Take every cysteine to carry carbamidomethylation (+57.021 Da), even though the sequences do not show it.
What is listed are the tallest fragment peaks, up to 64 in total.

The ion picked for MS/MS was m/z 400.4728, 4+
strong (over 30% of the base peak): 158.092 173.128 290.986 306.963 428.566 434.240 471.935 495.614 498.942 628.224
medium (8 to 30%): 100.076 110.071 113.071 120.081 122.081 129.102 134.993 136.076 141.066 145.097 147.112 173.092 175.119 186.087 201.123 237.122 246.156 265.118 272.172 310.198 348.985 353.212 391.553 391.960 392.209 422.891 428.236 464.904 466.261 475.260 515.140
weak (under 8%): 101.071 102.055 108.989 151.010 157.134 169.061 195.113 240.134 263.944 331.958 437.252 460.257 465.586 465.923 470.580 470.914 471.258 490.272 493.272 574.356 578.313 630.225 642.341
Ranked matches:
* NALQDEKRRLEAR (prob. 99%)
Modified residues: none
Elemental formula: C65H115N25O22
Error: -1.7 ppm
Share of listed intensity explained: 37%
Protein match: Myosin-11 (MYH11, P35749)
Species: Homo sapiens
Measured neutral mass: 1597.862 Da
Peak labels: {"immonium Q": 101.071, "immonium E": 102.055, "a2": 158.092, "b2-NH3": 169.061, "y1": 175.119, "b2": 186.087, "y2": 246.156, "y7^3": 310.198, "y8^3": 353.212, "y9^3": 391.553, "y10^3": 434.240, "y4-NH3": 471.258, "y11^3": 471.935, "y12^3": 495.614, "y9-NH3^2": 578.313, "y10-NH3^2": 642.341}

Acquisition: In terms of species, the sample is from Homo sapiens. Deep proteome mapping of normal healthy human ureter tissue. Whole-tissue protein extract was prefractionated by OFFGel isoelectric focusing into 12 fractions, each digested and analysed separately, and the resulting proteome was compared qualitatively with urine, urinary exosome, kidney, bladder and prostate databases. Recorded for this sample: run type: fraction series; material: ureter tissue; clinical group: healthy; extract: whole tissue protein extract, OFFGel isoelectric focusing prefractionation, tryptic digest; method: Q Exactive, 120 min reversed-phase gradient, DDA; fraction: OFFGel fraction 9. The proteins were cleaved with trypsin. Fragmentation type: HCD.